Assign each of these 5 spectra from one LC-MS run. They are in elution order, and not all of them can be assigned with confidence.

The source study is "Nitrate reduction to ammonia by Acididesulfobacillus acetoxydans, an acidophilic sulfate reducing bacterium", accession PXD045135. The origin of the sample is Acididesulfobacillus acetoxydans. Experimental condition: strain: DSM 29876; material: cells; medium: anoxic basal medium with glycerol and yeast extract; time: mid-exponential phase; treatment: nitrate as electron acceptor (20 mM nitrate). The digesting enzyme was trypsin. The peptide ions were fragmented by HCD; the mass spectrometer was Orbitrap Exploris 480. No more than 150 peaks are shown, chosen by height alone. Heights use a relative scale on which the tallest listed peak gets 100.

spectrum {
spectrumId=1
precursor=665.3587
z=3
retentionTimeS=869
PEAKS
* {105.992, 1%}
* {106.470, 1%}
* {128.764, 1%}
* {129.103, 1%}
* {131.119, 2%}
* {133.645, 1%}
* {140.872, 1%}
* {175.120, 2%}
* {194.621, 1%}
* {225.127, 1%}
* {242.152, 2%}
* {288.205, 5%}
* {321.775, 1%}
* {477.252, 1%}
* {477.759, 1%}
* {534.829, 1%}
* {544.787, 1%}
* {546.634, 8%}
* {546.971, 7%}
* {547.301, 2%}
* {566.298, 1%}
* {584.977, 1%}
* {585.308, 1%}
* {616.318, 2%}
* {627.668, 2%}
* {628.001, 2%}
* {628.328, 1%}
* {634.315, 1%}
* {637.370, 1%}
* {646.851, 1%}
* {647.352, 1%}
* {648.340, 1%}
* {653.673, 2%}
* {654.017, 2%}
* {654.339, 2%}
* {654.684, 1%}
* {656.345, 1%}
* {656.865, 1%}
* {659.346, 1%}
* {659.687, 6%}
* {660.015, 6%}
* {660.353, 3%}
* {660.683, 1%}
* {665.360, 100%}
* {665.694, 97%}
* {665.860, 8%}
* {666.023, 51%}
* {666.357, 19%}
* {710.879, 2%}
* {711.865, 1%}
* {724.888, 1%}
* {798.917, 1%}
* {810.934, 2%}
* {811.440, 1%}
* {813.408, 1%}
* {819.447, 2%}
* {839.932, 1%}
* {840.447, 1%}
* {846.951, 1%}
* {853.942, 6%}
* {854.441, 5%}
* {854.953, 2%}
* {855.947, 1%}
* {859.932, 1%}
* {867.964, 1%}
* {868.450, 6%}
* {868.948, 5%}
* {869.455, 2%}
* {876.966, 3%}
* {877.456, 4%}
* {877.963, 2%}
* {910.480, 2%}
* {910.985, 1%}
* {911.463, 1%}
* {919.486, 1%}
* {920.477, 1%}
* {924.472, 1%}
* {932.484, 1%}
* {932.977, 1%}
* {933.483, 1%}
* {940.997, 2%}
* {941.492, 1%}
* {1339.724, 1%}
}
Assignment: LQDSLQSLRHNREELR
Confidence in the match: 99%
Competing matches: nothing close
Theoretical neutral mass: 1993.0453 Da | Error: +4.5 ppm | Precursor neutral mass: 1993.054 Da | Stretches of unproven order: S4-R9, H10-N11
Peak identities: precursor^3 at 665.360, precursor^3+i at 665.694, precursor^3+2i at 666.023, precursor^3+3i at 666.357, y13^3 at 546.634, y13^3+i at 546.971, b14^2 at 853.942, b8-NH3 at 868.450, precursor-NH3^3 at 659.687, y2 at 288.205, b14^2+i at 854.441, y14^2 at 876.966, b2 at 242.152, b8-NH3+i at 869.455, y15^3 at 627.668, y15^3+i at 628.001, y13-NH3^2 at 810.934, y1 at 175.120, y13^3+2i at 547.301, y11-NH3^2 at 710.879, y13^2 at 819.447, y15^2 at 940.997, b15^2 at 910.480, b15^2+i at 910.985, y15-NH3^2 at 932.484, y15^2+i at 941.492, y14^3+i at 585.308, y13-NH3^2+i at 811.440, y14-H2O^2 at 867.964, y7^2 at 477.252, y14^3 at 584.977, b12^2 at 724.888, b11^2 at 646.851, b2-NH3 at 225.127

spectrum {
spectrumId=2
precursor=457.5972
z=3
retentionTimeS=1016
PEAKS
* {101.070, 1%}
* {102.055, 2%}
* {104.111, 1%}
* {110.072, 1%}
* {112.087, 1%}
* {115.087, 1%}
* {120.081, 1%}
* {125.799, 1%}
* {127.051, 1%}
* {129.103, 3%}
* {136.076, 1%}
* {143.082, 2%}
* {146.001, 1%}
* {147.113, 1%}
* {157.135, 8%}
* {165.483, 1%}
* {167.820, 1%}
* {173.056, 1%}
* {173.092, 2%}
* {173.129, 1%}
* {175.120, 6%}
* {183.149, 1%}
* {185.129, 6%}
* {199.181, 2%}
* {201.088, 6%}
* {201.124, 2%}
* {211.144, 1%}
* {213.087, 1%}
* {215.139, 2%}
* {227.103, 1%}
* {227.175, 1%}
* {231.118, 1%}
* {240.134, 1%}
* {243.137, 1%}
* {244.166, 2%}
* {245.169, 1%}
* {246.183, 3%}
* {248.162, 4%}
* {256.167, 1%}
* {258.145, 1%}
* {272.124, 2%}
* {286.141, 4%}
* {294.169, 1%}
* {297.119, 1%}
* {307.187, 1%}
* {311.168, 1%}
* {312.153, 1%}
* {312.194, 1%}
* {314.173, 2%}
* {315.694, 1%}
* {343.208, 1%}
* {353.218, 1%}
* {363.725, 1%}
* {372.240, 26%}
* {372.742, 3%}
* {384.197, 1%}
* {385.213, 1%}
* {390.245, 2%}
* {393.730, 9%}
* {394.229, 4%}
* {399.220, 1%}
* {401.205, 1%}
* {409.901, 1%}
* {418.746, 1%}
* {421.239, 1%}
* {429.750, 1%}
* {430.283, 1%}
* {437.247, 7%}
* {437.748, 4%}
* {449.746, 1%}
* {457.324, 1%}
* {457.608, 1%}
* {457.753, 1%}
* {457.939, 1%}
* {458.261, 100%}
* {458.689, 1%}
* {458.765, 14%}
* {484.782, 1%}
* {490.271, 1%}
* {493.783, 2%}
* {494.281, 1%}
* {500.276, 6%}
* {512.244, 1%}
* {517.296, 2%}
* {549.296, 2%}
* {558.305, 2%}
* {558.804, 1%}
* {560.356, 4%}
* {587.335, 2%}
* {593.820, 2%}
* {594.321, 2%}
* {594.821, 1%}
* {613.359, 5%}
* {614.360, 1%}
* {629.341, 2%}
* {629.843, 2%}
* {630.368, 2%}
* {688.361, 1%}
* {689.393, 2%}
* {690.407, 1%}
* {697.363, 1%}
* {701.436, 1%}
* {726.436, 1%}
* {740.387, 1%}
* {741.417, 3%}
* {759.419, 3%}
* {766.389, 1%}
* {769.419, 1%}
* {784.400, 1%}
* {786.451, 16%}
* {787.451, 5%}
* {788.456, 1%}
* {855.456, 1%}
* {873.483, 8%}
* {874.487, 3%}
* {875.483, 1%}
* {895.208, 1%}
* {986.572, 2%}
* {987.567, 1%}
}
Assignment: LAAELSPEGLSKR
Confidence in the match: 99%
Competing matches: nothing close
Theoretical neutral mass: 1369.7565 Da | Error: +9.6 ppm | Precursor neutral mass: 1369.770 Da | Stretches of unproven order: G9-L10, S11-K12
Peak identities: y3-H2O at 372.240, y7 at 786.451, y7^2 at 393.730, a2 at 157.135, y8 at 873.483, y8^2 at 437.247, b2 at 185.129, y1 at 175.120, int(AE) at 201.088, y7+i at 787.451, y5 at 560.356, y8^2+i at 437.748, y7^2+i at 394.229, y8+i at 874.487, y9 at 986.572, y6 at 689.393, int(LS) at 201.124, int(AAE) at 272.124, y12^2 at 629.341, y10^2 at 558.305, int(AA) at 143.082, y11^2 at 593.820, y9^2 at 493.783, y10-H2O^2 at 549.296, int(AE-CO) at 173.092, y11^2+i at 594.321, int(EL-CO) at 215.139, int(AEL) at 314.173, y3 at 390.245, E immonium at 102.055, y12^2+i at 629.843, y9^2+i at 494.281, y9+i at 987.567, y7+2i at 788.456, int(AELS) at 401.205, R-NH3 immonium at 112.087, y10^2+i at 558.804, int(PE) at 227.103, b4 at 385.213, int(AA-CO) at 115.087, int(LS-CO) at 173.129, y8-H2O at 855.456, int(EL) at 243.137, b3 at 256.167, y8+2i at 875.483, y11^2+2i at 594.821, int(GLS-H2O) at 240.134, y7-NH3 at 769.419, y9-H2O^2 at 484.782, int(GLS) at 258.145

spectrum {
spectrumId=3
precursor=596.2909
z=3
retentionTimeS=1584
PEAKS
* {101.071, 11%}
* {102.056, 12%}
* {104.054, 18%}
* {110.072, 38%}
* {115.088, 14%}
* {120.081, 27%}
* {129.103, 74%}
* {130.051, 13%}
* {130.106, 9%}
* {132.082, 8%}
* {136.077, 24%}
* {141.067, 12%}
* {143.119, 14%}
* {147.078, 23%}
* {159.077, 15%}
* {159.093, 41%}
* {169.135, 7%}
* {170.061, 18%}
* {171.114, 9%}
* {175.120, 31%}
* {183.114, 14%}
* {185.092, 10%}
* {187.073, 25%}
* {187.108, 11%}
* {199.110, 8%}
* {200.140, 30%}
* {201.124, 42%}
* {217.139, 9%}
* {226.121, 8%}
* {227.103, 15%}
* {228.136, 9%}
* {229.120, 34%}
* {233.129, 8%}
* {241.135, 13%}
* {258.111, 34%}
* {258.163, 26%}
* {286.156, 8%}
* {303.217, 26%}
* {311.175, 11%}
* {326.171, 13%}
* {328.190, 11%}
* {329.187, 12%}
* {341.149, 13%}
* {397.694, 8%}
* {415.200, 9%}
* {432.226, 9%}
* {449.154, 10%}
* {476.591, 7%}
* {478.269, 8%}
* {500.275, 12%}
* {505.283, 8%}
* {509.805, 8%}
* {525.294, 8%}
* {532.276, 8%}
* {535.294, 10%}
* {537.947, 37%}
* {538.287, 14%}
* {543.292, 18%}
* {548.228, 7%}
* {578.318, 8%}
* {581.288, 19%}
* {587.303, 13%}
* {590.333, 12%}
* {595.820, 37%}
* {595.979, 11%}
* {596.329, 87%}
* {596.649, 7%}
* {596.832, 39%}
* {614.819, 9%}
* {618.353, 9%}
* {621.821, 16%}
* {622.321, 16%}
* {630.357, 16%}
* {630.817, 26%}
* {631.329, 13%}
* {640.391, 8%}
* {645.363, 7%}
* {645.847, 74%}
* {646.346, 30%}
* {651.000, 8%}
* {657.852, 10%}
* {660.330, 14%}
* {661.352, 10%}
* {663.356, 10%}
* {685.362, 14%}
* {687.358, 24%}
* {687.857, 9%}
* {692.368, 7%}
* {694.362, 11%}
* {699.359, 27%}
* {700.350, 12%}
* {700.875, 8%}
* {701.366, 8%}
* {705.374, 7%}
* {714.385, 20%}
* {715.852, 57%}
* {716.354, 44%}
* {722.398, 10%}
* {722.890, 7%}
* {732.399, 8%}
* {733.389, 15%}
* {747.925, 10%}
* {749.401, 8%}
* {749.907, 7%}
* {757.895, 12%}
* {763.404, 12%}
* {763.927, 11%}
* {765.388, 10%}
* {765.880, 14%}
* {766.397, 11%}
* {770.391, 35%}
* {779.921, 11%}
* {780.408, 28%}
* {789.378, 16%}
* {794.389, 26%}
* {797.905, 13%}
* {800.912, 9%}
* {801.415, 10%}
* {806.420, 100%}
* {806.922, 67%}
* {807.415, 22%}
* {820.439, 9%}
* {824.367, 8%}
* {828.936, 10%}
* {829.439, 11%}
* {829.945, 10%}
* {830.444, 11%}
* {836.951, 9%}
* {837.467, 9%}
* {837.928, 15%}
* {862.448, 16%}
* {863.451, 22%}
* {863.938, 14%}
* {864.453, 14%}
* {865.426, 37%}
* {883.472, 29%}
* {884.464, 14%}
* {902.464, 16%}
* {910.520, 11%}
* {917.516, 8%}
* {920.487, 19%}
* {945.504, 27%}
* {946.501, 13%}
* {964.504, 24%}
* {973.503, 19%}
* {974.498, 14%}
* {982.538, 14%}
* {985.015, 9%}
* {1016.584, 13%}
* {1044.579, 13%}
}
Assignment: ADAVGMMEVLAGHSDKR
Confidence in the match: 90%
Competing matches: nothing close
Theoretical neutral mass: 1785.8502 Da | Error: +0.4 ppm | Precursor neutral mass: 1785.851 Da | Stretches of unproven order: A1-D2, G5-M6, M7-L10, G12-D15
Peak identities: y13^2 at 715.852, y13^2+i at 716.354, H immonium at 110.072, y7 at 770.391, b3 at 258.111, y1 at 175.120, y6 at 699.359, y2 at 303.217, b2 at 187.073, M immonium at 104.054, y11^2+i at 622.321, y11^2 at 621.821, a2 at 159.077, E immonium at 102.056, y14^2 at 765.388, y15^2+i at 801.415, y15^2 at 800.912
Looks chimeric with: DIVAMQGPFSK (2+), giving b2 at 229.120, b3 at 328.190, y4 at 478.269, y5 at 535.294, y6 at 663.356, y7 at 794.389, y8 at 865.426, y9 at 964.504

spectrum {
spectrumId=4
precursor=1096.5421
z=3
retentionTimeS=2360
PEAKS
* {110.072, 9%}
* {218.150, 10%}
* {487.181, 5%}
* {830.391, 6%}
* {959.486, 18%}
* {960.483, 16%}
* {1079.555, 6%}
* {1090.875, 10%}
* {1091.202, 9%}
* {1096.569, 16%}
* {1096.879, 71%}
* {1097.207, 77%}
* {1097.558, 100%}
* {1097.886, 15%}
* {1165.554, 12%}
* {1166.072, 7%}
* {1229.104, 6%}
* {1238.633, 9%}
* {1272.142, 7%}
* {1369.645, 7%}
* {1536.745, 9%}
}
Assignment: EVMLGIRPEFINDDAAFMAAHPDWTLEAK
Confidence in the match: 60%
Competing matches: anything else, 40%
Precursor neutral mass: 3286.604 Da
Peak identities: y8 at 959.486, y8+i at 960.483, y2 at 218.150, precursor-NH3^3 at 1090.875, precursor-NH3^3+i at 1091.202, y11 at 1238.633, H immonium at 110.072, y12 at 1369.645

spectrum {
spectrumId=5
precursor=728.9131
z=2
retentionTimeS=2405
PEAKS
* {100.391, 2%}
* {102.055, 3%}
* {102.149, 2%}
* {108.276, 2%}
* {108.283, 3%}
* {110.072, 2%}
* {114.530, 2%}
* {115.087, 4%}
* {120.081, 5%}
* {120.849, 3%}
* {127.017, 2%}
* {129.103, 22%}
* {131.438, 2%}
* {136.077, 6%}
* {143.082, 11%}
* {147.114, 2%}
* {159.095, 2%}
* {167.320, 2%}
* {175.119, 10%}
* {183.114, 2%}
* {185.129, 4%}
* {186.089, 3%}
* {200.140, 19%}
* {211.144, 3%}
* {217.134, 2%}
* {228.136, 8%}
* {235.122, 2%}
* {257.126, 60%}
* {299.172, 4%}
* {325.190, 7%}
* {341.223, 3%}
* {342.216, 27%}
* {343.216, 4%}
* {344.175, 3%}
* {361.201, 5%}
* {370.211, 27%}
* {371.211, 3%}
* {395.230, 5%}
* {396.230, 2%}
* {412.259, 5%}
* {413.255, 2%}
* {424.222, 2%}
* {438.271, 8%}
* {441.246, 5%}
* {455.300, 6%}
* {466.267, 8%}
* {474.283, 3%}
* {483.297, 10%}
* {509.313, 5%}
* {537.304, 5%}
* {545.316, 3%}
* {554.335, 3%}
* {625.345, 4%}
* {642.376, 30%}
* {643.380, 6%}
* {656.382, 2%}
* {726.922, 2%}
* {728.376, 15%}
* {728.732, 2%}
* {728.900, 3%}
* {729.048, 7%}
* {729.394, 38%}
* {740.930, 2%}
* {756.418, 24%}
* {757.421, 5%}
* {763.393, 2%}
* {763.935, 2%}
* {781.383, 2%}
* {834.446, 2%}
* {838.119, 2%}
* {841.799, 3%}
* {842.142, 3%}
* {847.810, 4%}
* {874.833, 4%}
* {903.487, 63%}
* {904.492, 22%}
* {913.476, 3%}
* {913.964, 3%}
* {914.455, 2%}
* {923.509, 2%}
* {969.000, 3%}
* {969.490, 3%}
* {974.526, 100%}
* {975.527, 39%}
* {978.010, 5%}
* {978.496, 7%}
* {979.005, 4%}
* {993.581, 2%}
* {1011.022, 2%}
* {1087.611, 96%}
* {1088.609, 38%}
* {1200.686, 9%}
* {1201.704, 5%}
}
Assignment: AANILAFNPALWR
Confidence in the match: 99%
Competing matches: nothing close
Theoretical neutral mass: 1455.7987 Da | Error: +8.9 ppm | Precursor neutral mass: 1455.812 Da | Stretches of unproven order: none
Peak identities: y8 at 974.526, y9 at 1087.611, y7 at 903.487, b3 at 257.126, y8+i at 975.527, y9+i at 1088.609, y5 at 642.376, a4 at 342.216, b4 at 370.211, y6 at 756.418, y7+i at 904.492, int(NI-CO) at 200.140, b2 at 143.082, b5 at 483.297, y1 at 175.119, y10 at 1200.686, b5-NH3 at 466.267, int(NI) at 228.136, a5 at 455.300, y5+i at 643.380, y2 at 361.201, F immonium at 120.081, int(ANIL) at 412.259, y6+i at 757.421, b6-NH3 at 537.304, int(LA) at 185.129, int(ANI) at 299.172, a2 at 115.087, y5-NH3 at 625.345, a4+i at 343.216, b6 at 554.335, int(AN) at 186.089, y4 at 545.316, int(ALW) at 371.211, y3 at 474.283, y2-NH3 at 344.175, W immonium at 159.095